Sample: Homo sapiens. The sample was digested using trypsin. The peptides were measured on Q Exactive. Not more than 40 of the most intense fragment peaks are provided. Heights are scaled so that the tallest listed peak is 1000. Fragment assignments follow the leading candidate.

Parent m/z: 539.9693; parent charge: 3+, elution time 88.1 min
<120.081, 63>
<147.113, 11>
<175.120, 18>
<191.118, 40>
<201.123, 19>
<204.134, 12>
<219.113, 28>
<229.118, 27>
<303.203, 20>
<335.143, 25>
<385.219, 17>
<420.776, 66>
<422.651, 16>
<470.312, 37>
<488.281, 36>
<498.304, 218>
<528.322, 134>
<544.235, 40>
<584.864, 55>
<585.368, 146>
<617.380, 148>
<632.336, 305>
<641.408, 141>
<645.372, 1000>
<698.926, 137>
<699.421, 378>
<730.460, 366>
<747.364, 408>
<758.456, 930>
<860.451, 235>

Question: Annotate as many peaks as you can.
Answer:
147.113 y1+ +K
204.134 y2+ +G
303.203 y3+ +V
488.281 y5+ +AN
632.336 y7+ +GS
747.364 y8+ +D
860.451 y9+ +L
385.219 b3+ +RDI
498.304 b4+ +I
645.372 b5+ +F
758.456 b6+ +L
470.312 a4+
617.380 a5+
730.460 a6+
201.123 int(DI-CO)
229.118 int(DI)
120.081 immonium F

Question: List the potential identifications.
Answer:
#1 RDIIFLLDGSANVGK: 99%